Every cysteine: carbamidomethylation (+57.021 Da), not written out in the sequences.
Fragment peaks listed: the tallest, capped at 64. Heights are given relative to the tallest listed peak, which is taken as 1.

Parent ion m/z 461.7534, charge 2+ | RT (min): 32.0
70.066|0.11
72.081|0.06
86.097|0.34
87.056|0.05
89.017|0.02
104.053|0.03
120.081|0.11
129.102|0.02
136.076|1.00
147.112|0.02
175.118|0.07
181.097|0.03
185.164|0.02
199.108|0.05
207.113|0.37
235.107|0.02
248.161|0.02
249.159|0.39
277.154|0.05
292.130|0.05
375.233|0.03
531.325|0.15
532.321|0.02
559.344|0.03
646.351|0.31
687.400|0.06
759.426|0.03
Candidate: YLDGVTVR - 0.99
PTMs: none
Formula: C41H67N11O13
Calculated monoisotopic mass: 921.4920 Da
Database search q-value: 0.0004
Taxon: Escherichia coli
Marked peaks: 136.08 is immonium Y | 249.16 is a_2 | 86.10 is immonium L/I | 646.35 is y_6 | 531.33 is y_5 | 175.12 is y_1 | 72.08 is immonium V | 277.15 is b_2 | 375.23 is y_3

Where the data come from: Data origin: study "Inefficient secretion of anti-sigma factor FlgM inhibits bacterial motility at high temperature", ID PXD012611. Organism(s): Escherichia coli. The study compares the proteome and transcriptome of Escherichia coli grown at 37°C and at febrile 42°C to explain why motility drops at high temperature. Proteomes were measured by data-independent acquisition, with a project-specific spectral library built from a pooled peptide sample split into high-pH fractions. SLS lysis with heat and sonication, reduction, alkylation, trypsin digestion, C18 cleanup; pooled peptides split into 6 high-pH fractions for library; nanoLC C18 on Q Exactive Plus, DDA top10 for library, DIA 19 windows for samples. Conditions of this sample: run type: fraction series; material: cells; pool: peptides of all growth temperatures (37°C and 42°C); extract: high pH reversed-phase peptide fraction. enzyme=trypsin.